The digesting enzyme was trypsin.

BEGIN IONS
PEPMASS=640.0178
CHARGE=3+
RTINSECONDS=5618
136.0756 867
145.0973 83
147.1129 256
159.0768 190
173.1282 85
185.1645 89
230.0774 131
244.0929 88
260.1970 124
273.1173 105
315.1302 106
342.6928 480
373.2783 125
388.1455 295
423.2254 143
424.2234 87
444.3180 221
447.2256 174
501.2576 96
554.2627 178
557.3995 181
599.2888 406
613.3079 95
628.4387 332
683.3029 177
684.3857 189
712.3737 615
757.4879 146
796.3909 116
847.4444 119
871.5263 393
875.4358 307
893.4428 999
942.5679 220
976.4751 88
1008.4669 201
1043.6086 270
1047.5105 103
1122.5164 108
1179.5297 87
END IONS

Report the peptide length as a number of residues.
Number of residues: 17.

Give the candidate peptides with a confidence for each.
VDRNNLYTANEAIALLK 99%

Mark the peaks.
imm(Y) 136.0756, y1 147.1129, int. NE 244.0929, y2 260.1970, int. ANE 315.1302, y3 373.2783, y4 444.3180, y5 557.3995, b5 599.2888, y6 628.4387, b6 712.3737, y7 757.4879, a7 847.4444, y8 871.5263, b7 875.4358, y9 942.5679, b8 976.4751, y10 1043.6086, b9 1047.5105